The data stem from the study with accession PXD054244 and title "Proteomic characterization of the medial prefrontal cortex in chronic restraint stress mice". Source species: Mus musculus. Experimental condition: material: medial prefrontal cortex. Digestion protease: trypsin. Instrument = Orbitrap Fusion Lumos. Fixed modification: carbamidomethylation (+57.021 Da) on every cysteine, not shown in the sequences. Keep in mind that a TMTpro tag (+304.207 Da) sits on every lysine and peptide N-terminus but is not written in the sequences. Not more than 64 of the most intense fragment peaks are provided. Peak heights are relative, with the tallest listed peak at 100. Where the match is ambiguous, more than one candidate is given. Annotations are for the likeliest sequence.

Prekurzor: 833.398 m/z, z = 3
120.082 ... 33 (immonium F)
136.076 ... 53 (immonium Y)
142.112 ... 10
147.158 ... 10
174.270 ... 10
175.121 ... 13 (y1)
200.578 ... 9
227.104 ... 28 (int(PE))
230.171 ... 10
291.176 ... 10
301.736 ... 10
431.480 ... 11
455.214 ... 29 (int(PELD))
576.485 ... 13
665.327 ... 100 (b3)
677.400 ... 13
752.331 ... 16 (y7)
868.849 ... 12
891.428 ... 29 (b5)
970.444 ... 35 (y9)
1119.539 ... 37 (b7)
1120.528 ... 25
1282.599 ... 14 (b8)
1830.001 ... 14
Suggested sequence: EACPELDYFVAFSSVSCGR (probable, 90%)
Modified residues: only the fixed ones
Calculated monoisotopic mass: 2497.1578 Da
Matched intensity: 71%
Protein match: Fatty acid synthase (Fasn, P19096)
Observed mass: 2497.172 Da
Order not shown by the fragments: E1-C3, P4-E5, L6-D7, F9-V10, A11-F12, S13-G18